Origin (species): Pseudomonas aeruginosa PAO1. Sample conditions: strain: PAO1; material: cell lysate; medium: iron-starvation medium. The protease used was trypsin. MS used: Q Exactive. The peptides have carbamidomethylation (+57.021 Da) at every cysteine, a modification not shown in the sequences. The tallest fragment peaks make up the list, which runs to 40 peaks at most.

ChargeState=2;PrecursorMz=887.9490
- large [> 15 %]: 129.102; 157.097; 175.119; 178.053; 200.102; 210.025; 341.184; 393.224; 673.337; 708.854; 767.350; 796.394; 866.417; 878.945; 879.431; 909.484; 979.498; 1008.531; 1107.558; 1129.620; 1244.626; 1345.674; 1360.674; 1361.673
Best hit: SGTLATHQIVGMGEAFR
Posterior probability: 99%
Could also be: nothing close
PTMs: none; Calculated mass: 1773.8832 Da; Intensity explained: 79%; Backbone bonds with an ion: 9 of 16; From protein: Cysteine desulfurase IscS (iscS, Q9HXI8); Organism: Pseudomonas aeruginosa; Measured neutral mass: 1773.883 Da
What each peak is: 129.102: internal-VG-28; 157.097: internal-VG; 175.119: y(1); 341.184: b(4)-18; 393.224: y(3); 673.337: y(12)^2; 708.854: y(13)^2; 767.350: y(7); 796.394: b(8); 866.417: y(8); 878.945: precursor-18^2; 879.431: precursor-17^2; 909.484: b(9); 979.498: y(9); 1107.558: y(10); 1244.626: y(11); 1345.674: y(12)